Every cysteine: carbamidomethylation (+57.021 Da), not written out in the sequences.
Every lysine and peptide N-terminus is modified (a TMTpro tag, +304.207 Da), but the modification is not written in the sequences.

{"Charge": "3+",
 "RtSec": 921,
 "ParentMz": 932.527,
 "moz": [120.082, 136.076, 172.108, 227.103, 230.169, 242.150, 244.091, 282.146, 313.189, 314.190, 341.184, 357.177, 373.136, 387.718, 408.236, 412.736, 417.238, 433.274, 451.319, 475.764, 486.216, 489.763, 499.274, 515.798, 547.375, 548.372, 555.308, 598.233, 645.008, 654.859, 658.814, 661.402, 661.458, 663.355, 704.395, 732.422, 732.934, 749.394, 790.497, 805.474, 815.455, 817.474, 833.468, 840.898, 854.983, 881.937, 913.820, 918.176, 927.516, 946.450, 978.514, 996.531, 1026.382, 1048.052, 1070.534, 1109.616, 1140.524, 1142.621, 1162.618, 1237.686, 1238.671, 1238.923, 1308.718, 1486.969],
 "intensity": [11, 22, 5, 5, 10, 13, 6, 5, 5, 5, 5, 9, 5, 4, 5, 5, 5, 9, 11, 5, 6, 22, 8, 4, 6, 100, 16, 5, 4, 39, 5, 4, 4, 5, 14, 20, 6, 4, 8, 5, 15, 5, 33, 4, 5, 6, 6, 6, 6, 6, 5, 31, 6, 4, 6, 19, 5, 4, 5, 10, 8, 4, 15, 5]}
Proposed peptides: {"QGLETYLQAVILENEELPK": "99%"}
Modified residues: only the fixed ones; Explained intensity: 54%; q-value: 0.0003; Source protein: Sorting nexin-24 (SNX24, Q9Y343); Taxon: Homo sapiens
Peaks accounted for: y2 = 548.372 | b5 = 833.468 | b6 = 996.531 | Imm-Y = 136.076 | b4 = 732.422 | b7 = 1109.616 | b5-H2O = 815.455 | b9 = 1308.718 | LQ internal = 242.150 | y1 = 451.319 | b8 = 1237.686 | LEN internal = 357.177 | b1 = 433.274 | y4 = 790.497 | EN internal = 244.091 | LENE internal = 486.216 | y7 = 1162.618 | ENE internal = 373.136 | LQA internal = 313.189 | a5 = 805.474 | b6-H2O = 978.514 | y3 = 661.458

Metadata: The biological source of the sample is Homo sapiens. Sample details: run type: fraction series; material: spinal cord tissue; extract: high-pH reversed-phase peptide fraction; fraction: 87. Digestion was done with trypsin. Spectra were recorded on Orbitrap Astral using HCD fragmentation.